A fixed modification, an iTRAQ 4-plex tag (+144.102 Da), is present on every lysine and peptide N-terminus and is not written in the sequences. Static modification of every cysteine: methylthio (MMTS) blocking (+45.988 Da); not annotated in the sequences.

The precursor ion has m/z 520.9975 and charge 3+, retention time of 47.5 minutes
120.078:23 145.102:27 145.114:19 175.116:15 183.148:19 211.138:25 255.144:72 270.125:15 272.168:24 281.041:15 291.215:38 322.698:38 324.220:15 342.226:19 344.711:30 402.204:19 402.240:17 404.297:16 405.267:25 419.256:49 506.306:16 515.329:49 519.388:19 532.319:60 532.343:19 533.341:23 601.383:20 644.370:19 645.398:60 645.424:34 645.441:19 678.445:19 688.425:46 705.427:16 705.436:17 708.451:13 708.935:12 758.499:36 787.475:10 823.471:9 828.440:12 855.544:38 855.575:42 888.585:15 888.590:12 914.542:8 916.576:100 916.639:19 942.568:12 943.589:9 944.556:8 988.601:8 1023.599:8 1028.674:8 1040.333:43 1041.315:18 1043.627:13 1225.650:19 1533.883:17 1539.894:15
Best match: KTTSPLILFPR
P(correct): 0.99
Modified residues: only the fixed ones
Molecular formula: C68[13C]6H125N17[15N]2O17
Calculated monoisotopic mass: 1559.9643 Da
Precursor error: +4.1 ppm
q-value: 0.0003
Observed mass: 1559.971 Da
Order taken from the database: K1-T2, L8-F9
Annotated peaks: 175.116: y1+, 272.168: y2+, 532.319: y4+, 645.398: y5+, 758.499: y6+, 855.544: y7+, 942.568: y8+, 1043.627: y9+, 402.240: b5++, 916.576: b6+, 515.329: b7++, 255.144: y2-NH3+, 402.204: y3-NH3+, 601.383: b3-H2O+, 688.425: b4-H2O+, 344.711: b4-H2O++, 120.078: immonium F

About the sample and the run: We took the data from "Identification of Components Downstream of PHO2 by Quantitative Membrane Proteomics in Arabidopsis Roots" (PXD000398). The specimen is from Arabidopsis thaliana. enzyme=trypsin. Instrument of acquisition: TripleTOF 5600.